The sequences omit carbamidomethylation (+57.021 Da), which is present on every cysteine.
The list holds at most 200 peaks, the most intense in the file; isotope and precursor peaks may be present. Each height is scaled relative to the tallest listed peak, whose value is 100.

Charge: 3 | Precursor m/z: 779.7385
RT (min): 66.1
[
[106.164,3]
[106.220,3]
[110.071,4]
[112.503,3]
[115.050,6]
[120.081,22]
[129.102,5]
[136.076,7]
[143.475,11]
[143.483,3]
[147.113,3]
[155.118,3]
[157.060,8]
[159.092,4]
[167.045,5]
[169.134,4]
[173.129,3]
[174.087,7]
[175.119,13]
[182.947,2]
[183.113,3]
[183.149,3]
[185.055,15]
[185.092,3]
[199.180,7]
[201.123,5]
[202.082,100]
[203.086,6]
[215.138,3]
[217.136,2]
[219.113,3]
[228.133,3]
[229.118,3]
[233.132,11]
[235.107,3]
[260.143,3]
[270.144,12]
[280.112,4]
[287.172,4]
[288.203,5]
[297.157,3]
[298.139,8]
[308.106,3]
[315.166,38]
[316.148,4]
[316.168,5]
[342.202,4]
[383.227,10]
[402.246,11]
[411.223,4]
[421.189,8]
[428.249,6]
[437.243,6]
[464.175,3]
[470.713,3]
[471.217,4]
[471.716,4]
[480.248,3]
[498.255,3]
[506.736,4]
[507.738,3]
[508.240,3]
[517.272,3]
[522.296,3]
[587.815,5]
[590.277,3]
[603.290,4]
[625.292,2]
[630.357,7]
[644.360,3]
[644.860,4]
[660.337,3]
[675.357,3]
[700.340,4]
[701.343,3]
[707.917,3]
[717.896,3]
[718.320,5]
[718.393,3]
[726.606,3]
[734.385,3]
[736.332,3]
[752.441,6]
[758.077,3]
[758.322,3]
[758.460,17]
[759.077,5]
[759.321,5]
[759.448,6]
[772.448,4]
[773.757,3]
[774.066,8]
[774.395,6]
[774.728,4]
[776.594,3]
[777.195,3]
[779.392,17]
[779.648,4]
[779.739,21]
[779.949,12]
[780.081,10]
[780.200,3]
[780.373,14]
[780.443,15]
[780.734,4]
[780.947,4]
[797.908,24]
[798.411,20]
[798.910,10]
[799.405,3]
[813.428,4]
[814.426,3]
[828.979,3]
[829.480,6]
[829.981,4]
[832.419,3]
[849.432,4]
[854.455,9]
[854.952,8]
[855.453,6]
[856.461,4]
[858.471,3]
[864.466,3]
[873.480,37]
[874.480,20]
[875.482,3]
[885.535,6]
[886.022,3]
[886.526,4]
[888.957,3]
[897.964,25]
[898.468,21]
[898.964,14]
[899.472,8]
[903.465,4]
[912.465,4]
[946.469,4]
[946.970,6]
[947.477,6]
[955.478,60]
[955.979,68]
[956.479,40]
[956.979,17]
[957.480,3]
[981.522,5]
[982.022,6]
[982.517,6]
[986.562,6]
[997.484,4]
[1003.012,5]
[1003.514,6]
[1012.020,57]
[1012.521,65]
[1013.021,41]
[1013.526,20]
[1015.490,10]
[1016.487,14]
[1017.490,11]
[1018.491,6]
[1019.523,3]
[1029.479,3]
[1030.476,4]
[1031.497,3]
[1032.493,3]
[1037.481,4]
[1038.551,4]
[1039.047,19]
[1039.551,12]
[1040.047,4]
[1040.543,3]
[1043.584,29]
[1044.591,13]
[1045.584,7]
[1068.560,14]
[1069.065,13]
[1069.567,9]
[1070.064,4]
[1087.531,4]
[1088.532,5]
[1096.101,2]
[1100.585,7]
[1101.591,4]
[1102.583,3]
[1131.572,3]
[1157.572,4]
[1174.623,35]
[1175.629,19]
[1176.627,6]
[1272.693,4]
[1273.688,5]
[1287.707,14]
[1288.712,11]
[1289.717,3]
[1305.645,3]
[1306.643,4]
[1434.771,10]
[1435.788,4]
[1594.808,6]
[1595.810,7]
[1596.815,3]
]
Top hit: SNILDSICFIMGIN[+0.9840]KLDNIR, probability 99%
Formula: C101H169N27O32S2; Bonds covered: 17 of 19; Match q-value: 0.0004; Species: Caenorhabditis elegans; Neutral mass: 2336.194 Da; Residues the ladder does not order: S1-N2, N14-K15
Fragment ions: y1 +R 175.119 | y2 +I 288.203 | y3 +N 402.246 | y4 +D 517.272 | y5 +L 630.357 | y7 +N[+0.9840]K 873.480 | y7(2+) 437.243 | y8 +I 986.562 | y9 +G 1043.584 | y9(2+) 522.296 | y10 +M 1174.623 | y10(2+) 587.815 | y11 +I 1287.707 | y11(2+) 644.360 | y12 +F 1434.771 | y12(2+) 717.896 | y13 +C 1594.808 | y13(2+) 797.908 | y14(2+) +I 854.455 | y15(2+) +S 897.964 | y16(2+) +D 955.478 | y17(2+) +L 1012.020 | y18(2+) +I 1068.560 | b2 +SN 202.082 | b3 +I 315.166 | b4 +L 428.249 | y15-H2O(2+) 888.957 | y16-H2O(2+) 946.469 | y16-NH3(2+) 946.970 | y17-H2O(2+) 1003.012 | b2-NH3 185.055 | b3-H2O 297.157 | b3-NH3 298.139 | b4-NH3 411.223 | a2 174.087 | a3 287.172 | prec-NH3(3+) 774.066 | prec(3+) 779.739 | internal-SI-CO 173.129 | internal-SI-H2O 183.113 | internal-SI 201.123 | internal-NI 228.133 | internal-LD 229.118 | internal-CF-CO 280.112 | internal-CF 308.106 | internal-LDS 316.148 | internal-ILD 342.202 | internal-ICF 421.189 | F immonium 120.081 | b2 13C 203.086 | b3 13C 316.168 | y11(2+) 13C 644.860 | y12(2+) 13C 718.393 | prec-NH3(3+) 13C 774.395 | prec-NH3(3+) 13C2 774.728 | y13(2+) 13C 798.411 | y13(2+) 13C2 798.910 | y13(2+) 13C3 799.405 | y14(2+) 13C 854.952 | y14(2+) 13C2 855.453 | y7 13C 874.480 | y7 13C2 875.482 | y15(2+) 13C 898.468 | y15(2+) 13C2 898.964 | y15(2+) 13C3 899.472 | y16-NH3(2+) 13C 947.477 | y16(2+) 13C 955.979 | y16(2+) 13C2 956.479 | y16(2+) 13C3 956.979 | y17-H2O(2+) 13C 1003.514 | y17(2+) 13C 1012.521 | y17(2+) 13C2 1013.021 | y17(2+) 13C3 1013.526 | y9 13C 1044.591 | y18(2+) 13C 1069.065 | y18(2+) 13C2 1069.567 | y18(2+) 13C3 1070.064 | y10 13C 1175.629 | y10 13C2 1176.627 | y11 13C 1288.712 | y11 13C2 1289.717 | y13 13C 1595.810 | y13 13C2 1596.815

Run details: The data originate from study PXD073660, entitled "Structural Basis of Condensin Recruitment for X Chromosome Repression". Source species: Caenorhabditis elegans. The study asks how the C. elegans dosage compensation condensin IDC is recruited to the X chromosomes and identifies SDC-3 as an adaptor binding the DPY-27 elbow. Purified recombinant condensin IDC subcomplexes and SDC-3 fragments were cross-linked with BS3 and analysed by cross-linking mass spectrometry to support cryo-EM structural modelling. Sample details: treatment: BS3 cross-linking; dose: 0.5 mM BS3; extract: in-gel trypsin digest of cross-linked bands. Proteolytic enzyme: trypsin. Spectrometer: Orbitrap Ascend.